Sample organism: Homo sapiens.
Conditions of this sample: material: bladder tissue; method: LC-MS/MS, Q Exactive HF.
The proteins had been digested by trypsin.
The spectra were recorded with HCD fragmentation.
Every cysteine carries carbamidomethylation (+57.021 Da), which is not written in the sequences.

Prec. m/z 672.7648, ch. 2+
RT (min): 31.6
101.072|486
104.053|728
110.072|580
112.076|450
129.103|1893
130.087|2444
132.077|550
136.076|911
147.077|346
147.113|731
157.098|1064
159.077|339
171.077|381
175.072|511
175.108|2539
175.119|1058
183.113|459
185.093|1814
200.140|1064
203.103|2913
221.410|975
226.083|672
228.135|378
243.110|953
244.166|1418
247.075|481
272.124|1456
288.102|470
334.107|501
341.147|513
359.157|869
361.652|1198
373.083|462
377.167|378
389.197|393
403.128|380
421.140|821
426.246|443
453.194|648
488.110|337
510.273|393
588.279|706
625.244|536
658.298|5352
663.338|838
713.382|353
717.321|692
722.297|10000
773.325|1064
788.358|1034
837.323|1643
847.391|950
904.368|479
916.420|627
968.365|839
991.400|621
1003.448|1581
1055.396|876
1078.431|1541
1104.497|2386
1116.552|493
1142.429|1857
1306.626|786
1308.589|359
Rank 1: TTSSMDPGDMM[Oxidation]R (prob. 50%); alternatively TTSSMDPGDM[Oxidation]MR (prob. 50%)
These differ only in where the modification sits.
From protein: MAP/microtubule affinity-regulating kinase 3 (MARK3, P27448)
Residues: 666-677
Taxon: Homo sapiens
Peak labels, taking the likeliest candidate: 722.297 is y6; 658.298 is y6-CH4SO; 203.103 is b2; 175.108 is a2; 1142.429 is y10; 185.093 is b2-H2O; 837.323 is y7; 1078.431 is y10-CH4SO; 272.124 is b3-H2O; 361.652 is y6++; 773.325 is y7-CH4SO; 175.119 is y1; 1055.396 is y9; 359.157 is b4-H2O; 968.365 is y8; 421.140 is int SSMD; 104.053 is imm. M; 453.194 is y3; 991.400 is y9-CH4SO; 625.244 is y5; 175.072 is int SS; 334.107 is int SMD; 247.075 is int MD; 904.368 is y8-CH4SO; 389.197 is y3-CH4SO; 377.167 is b4; 147.077 is int SS-CO